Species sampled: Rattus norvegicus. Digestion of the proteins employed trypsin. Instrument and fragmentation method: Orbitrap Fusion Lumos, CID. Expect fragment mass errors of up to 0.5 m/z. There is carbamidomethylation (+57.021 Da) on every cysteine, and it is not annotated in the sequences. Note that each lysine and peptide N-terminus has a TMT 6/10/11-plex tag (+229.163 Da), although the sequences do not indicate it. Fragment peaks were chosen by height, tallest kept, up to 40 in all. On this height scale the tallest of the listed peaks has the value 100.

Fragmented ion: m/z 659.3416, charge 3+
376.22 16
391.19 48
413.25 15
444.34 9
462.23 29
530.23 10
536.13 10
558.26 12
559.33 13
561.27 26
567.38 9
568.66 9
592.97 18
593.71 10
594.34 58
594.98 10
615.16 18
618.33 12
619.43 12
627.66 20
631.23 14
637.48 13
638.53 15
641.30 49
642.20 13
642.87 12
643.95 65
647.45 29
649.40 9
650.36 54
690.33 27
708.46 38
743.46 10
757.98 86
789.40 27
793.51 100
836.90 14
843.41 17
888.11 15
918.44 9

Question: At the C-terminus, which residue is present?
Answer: Arginine, symbol R.

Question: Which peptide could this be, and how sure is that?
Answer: EVGQSLSQEVEVASER, probability 99%

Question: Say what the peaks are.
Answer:
mz,ion
391.19,y3
462.23,y4
530.23,b8++
561.27,y5
567.38,y10++
594.34,b9++
643.95,b10++
690.33,y6
708.46,b11++
757.98,b12++
789.40,y7
793.51,b13++
836.90,b14++
843.41,b6
918.44,y8